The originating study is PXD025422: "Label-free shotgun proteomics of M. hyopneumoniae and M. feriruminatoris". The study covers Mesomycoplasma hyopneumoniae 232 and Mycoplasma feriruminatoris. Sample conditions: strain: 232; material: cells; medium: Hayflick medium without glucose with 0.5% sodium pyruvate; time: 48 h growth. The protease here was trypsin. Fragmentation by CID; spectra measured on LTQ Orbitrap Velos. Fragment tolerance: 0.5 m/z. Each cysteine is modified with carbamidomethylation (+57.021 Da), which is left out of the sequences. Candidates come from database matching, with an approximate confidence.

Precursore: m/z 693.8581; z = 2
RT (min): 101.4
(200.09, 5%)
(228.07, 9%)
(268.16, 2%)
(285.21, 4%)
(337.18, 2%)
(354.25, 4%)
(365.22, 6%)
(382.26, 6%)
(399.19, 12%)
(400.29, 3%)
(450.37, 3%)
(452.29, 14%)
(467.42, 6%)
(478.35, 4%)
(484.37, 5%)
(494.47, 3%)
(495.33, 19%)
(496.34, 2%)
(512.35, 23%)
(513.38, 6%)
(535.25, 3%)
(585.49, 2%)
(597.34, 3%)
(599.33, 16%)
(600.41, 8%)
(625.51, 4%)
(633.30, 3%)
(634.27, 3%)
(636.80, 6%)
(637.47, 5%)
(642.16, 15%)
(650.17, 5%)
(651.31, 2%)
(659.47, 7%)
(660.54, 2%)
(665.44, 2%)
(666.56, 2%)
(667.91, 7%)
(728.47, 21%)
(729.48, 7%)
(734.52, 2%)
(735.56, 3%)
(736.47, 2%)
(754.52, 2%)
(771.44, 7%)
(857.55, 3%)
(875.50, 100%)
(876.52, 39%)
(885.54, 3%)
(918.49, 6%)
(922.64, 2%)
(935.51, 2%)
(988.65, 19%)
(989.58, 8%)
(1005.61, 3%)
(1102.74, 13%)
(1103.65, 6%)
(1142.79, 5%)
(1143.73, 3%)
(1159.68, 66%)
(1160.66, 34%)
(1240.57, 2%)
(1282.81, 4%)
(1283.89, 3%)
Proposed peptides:
1. NLGNIFEFSFAK - 0.99
Mods: none; Calculated mass: 1385.6980 Da; Mass error: +2.7 ppm; Explained intensity: 81%; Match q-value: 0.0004; Measured neutral mass: 1385.702 Da; Termini: one end was not made by the enzyme
Interpreted peaks:
  228.07 b2
  268.16 b3-NH3
  285.21 b3
  365.22 y3
  382.26 b4-NH3
  399.19 b4
  400.29 b4 isotope
  452.29 y4
  484.37 a5
  494.47 b5-H2O
  495.33 b5-NH3
  496.34 b5-NH3 isotope
  512.35 b5
  513.38 b5 isotope
  599.33 y5
  600.41 y5 isotope
  659.47 b6
  660.54 b6 isotope
  728.47 y6
  729.48 y6 isotope
  771.44 b7-NH3
  857.55 y7-H2O
  875.50 y7
  876.52 y7 isotope
  918.49 b8-NH3
  935.51 b8
  988.65 y8
  989.58 y8 isotope
  1005.61 b9-NH3
  1102.74 y9
  1103.65 y9 isotope
  1159.68 y10
  1160.66 y10 isotope
  1240.57 b11